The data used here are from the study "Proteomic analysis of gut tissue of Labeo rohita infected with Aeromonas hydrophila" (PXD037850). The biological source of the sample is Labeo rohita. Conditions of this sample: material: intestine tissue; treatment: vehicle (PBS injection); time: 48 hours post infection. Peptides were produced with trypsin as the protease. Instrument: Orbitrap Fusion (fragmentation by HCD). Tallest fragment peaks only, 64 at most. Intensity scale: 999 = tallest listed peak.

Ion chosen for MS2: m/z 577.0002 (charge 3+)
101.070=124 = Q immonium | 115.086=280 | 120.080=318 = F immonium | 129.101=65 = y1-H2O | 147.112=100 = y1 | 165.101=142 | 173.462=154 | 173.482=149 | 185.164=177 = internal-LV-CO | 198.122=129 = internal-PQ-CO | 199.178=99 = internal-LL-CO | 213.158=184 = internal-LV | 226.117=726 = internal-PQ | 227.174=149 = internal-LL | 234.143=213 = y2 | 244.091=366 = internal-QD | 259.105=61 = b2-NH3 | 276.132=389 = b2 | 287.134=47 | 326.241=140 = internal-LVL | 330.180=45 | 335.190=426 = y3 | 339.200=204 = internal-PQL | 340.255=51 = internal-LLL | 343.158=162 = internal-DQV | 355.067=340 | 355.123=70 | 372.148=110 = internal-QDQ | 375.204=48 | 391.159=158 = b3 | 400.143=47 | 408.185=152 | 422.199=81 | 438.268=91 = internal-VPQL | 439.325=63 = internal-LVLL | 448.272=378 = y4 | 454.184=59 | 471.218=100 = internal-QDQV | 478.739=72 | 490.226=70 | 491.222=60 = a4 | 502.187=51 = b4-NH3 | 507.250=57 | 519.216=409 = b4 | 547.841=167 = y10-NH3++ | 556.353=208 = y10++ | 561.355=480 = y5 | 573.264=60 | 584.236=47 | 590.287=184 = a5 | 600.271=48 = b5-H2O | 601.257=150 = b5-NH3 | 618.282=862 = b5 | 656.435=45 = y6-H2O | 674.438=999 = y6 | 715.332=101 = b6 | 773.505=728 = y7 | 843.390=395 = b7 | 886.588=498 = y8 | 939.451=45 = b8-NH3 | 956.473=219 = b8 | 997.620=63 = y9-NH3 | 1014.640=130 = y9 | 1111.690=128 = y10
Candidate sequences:
  FQDQVPQLVLLLTSK | confident, 99%
Share of listed intensity explained: 85%
Bond coverage: 13 of 14
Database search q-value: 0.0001
Precursor neutral mass: 1727.979 Da
Residues whose order the peaks leave open: F1-Q2